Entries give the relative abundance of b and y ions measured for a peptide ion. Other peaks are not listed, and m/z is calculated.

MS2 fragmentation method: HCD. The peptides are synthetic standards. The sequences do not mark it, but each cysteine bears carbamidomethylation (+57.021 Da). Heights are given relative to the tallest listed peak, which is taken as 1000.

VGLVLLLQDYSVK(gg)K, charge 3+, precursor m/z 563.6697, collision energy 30
[
853.441 ... 1000 [y6]
575.351 ... 630 [y4]
981.500 ... 620 [y7]
270.181 ... 610 [b3]
738.414 ... 610 [y5]
595.418 ... 440 [b6]
1094.584 ... 390 [y8]
389.251 ... 350 [y2]
482.334 ... 310 [b5]
547.796 ... 280 [y8++]
660.880 ... 270 [y10++]
147.113 ... 260 [y1]
369.250 ... 200 [b4]
604.338 ... 160 [y9++]
1207.668 ... 150 [y9]
157.097 ... 130 [b2]
488.319 ... 130 [y3]
795.467 ... 130 [y13++]
369.711 ... 110 [y5++]
710.414 ... 110 [y11++]
491.254 ... 90 [y7++]
951.587 ... 90 [b9]
708.502 ... 80 [b7]
]

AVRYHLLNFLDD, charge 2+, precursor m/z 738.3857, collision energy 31
[
484.277 ... 1000 [b8++]
557.811 ... 630 [b9++]
853.504 ... 220 [b7]
740.420 ... 210 [b6]
627.336 ... 200 [b5]
671.867 ... 180 [b11++]
427.256 ... 170 [b7++]
370.714 ... 160 [b6++]
967.547 ... 140 [b8]
249.072 ... 80 [y2]
614.353 ... 80 [b10++]
1114.616 ... 70 [b9]
327.214 ... 50 [b3]
362.156 ... 50 [y3]
490.277 ... 30 [b4]
509.224 ... 30 [y4]
623.267 ... 10 [y5]
1227.700 ... 10 [b10]
1305.659 ... 10 [y10]
]

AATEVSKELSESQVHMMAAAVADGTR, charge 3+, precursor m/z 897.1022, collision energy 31
[
333.188 ... 1000 [y3]
962.472 ... 943 [y10]
1093.513 ... 800 [y11]
1230.572 ... 657 [y12]
831.432 ... 514 [y9]
1109.533 ... 486 [y21++]
615.790 ... 400 [y12++]
760.395 ... 400 [y8]
373.172 ... 343 [b4]
175.119 ... 314 [y1]
816.410 ... 286 [b8]
937.448 ... 286 [y18++]
519.252 ... 257 [y5]
1001.970 ... 257 [y19++]
798.897 ... 229 [b15++]
880.906 ... 229 [y17++]
929.494 ... 229 [b9]
1459.728 ... 229 [b14]
689.358 ... 200 [y7]
1066.017 ... 200 [y20++]
244.129 ... 143 [b3]
772.869 ... 143 [y15++]
1329.640 ... 114 [y13]
472.240 ... 86 [b5]
559.272 ... 86 [b6]
929.937 ... 86 [b17++]
1145.568 ... 86 [b11]
1232.600 ... 86 [b12]
143.081 ... 57 [b2]
]

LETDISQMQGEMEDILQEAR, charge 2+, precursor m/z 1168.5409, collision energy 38
[
729.425 ... 1000 [y6]
243.134 ... 960 [b2]
1290.599 ... 760 [y11]
459.209 ... 510 [b4]
175.119 ... 480 [y1]
246.156 ... 480 [y2]
616.341 ... 480 [y5]
1104.535 ... 420 [y9]
844.452 ... 370 [y7]
1418.658 ... 320 [y12]
503.257 ... 260 [y4]
973.495 ... 250 [y8]
375.199 ... 230 [y3]
1549.698 ... 230 [y13]
344.182 ... 170 [b3]
572.293 ... 150 [b5]
1233.578 ... 140 [y10]
1764.789 ... 120 [y15]
659.325 ... 40 [b6]
]

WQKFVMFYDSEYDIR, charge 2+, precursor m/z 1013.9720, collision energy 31
[
288.203 ... 1000 [y2]
1338.567 ... 790 [y10]
315.145 ... 540 [b2]
856.903 ... 530 [y13++]
1437.635 ... 530 [y11]
1207.527 ... 520 [y9]
1584.704 ... 490 [y12]
590.309 ... 420 [b4]
1060.458 ... 390 [y8]
782.368 ... 380 [y6]
897.395 ... 230 [y7]
689.377 ... 220 [b5]
1712.799 ... 200 [y13]
175.119 ... 140 [y1]
443.240 ... 130 [b3]
820.417 ... 120 [b6]
566.293 ... 80 [y4]
967.486 ... 40 [b7]
1245.576 ... 40 [b9]
]

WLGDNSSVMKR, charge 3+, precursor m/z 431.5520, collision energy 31
[
497.243 ... 1000 [y9++]
175.119 ... 885 [y1]
434.254 ... 524 [y3]
553.785 ... 508 [y10++]
620.355 ... 426 [y5]
411.219 ... 394 [y7++]
533.323 ... 361 [y4]
468.732 ... 229 [y8++]
707.387 ... 229 [y6]
303.214 ... 164 [y2]
354.197 ... 164 [y6++]
993.478 ... 115 [y9]
821.430 ... 82 [y7]
300.171 ... 66 [b2]
267.165 ... 49 [y4++]
310.681 ... 49 [y5++]
936.457 ... 49 [y8]
217.631 ... 33 [y3++]
]

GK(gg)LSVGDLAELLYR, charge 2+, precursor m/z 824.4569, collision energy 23
[
1049.563 ... 1000 [y9]
1235.663 ... 750 [y11]
599.351 ... 660 [b5]
413.251 ... 630 [b3]
1348.747 ... 530 [y12]
300.167 ... 430 [b2]
1148.631 ... 290 [y10]
500.283 ... 230 [b4]
338.182 ... 190 [y2]
764.430 ... 180 [y6]
451.266 ... 140 [y3]
564.350 ... 140 [y4]
795.946 ... 140 [y13++]
877.514 ... 140 [y7]
693.393 ... 130 [y5]
884.484 ... 130 [b8]
992.541 ... 130 [y8]
1310.731 ... 120 [b12]
771.400 ... 110 [b7]
175.119 ... 100 [y1]
1197.647 ... 100 [b11]
656.373 ... 90 [b6]
955.521 ... 90 [b9]
1084.563 ... 90 [b10]
1473.795 ... 60 [b13]
674.877 ... 30 [y12++]
]

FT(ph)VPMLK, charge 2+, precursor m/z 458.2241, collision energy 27
[
488.290 ... 1000 [y4]
587.359 ... 400 [y5]
147.113 ... 190 [y1]
260.197 ... 160 [y2]
329.090 ... 90 [b2]
391.237 ... 50 [y3]
244.649 ... 30 [y4++]
768.373 ... 30 [y6]
428.158 ... 20 [b3]
]

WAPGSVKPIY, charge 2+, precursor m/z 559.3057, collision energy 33
[
430.747 ... 1000 [y8++]
860.488 ... 430 [y8]
763.435 ... 230 [y7]
258.124 ... 200 [b2]
182.081 ... 160 [y1]
392.218 ... 160 [y3]
520.313 ... 110 [y4]
706.413 ... 90 [y6]
931.525 ... 40 [y9]
619.381 ... 30 [y5]
466.266 ... 10 [y9++]
]

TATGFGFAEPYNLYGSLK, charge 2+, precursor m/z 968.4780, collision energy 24
[
1054.557 ... 1000 [y9]
1254.636 ... 490 [y11]
1183.599 ... 390 [y10]
1458.726 ... 370 [y13]
882.399 ... 180 [b9]
404.250 ... 170 [y4]
1401.705 ... 160 [y12]
567.314 ... 150 [y5]
478.230 ... 140 [b5]
682.320 ... 130 [b7]
753.357 ... 110 [b8]
173.092 ... 80 [b2]
535.251 ... 70 [b6]
331.161 ... 60 [b4]
680.398 ... 60 [y6]
274.140 ... 50 [b3]
794.441 ... 50 [y7]
831.912 ... 50 [y15++]
1605.795 ... 50 [y14]
147.113 ... 40 [y1]
260.197 ... 40 [y2]
803.401 ... 40 [y14++]
1662.816 ... 40 [y15]
347.229 ... 30 [y3]
1369.642 ... 30 [b13]
729.867 ... 20 [y13++]
957.504 ... 20 [y8]
]

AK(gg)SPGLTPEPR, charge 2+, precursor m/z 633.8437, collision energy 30
[
866.473 ... 1000 [y8]
953.505 ... 900 [y9]
401.214 ... 370 [y3]
314.182 ... 260 [b2]
498.267 ... 180 [y4]
599.315 ... 180 [y5]
272.172 ... 170 [y2]
769.420 ... 120 [y7]
477.256 ... 60 [y9++]
433.740 ... 40 [y8++]
598.325 ... 30 [y10++]
668.373 ... 30 [b6]
712.399 ... 20 [y6]
995.516 ... 20 [b9]
]